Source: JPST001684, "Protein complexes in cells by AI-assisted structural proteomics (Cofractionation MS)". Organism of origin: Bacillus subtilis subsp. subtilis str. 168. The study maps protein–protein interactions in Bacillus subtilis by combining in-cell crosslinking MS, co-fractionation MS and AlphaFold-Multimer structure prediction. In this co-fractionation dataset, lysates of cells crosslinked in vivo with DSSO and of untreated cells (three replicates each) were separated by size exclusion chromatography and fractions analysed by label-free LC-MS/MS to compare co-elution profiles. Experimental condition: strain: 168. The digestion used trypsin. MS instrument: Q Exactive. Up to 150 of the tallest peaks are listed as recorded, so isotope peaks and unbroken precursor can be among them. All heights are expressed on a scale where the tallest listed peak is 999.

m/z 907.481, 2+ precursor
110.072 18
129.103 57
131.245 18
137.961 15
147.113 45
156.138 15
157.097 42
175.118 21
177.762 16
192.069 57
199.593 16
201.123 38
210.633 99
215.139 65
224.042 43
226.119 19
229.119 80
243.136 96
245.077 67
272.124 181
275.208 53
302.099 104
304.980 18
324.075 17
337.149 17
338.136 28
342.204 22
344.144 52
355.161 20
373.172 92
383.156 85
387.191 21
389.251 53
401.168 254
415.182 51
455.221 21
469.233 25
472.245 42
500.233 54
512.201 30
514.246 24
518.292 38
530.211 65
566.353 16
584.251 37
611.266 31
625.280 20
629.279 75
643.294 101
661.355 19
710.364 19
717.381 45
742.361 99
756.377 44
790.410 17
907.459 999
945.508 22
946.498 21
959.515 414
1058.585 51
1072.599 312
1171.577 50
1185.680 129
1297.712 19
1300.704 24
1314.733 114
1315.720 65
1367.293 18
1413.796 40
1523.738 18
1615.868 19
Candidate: VGDEVEIIGLQE(me)ENKK
Confidence: 85%
Protein match: Elongation factor Tu (tuf, P33166); Location: 240-255; Species: Bacillus subtilis; Precursor neutral mass: 1812.947 Da
Peak assignments: 129.103 a2, 147.113 y1, 157.097 b2, 201.123 int EV-28, 215.139 int EI-28, 229.119 int EV, 243.136 int EI, 245.077 int DE, 272.124 b3, 275.208 y2, 302.099 int GDE, 342.204 int VEI, 344.144 int DEV, 373.172 a4, 383.156 b4-18, 389.251 y3, 401.168 b4, 500.233 b5, 518.292 y4, 611.266 b6-18, 629.279 b6, 661.355 y5, 742.361 b7, 959.515 y8, 1072.599 y9, 1185.680 y10, 1297.712 y11-17, 1314.733 y11, 1413.796 y12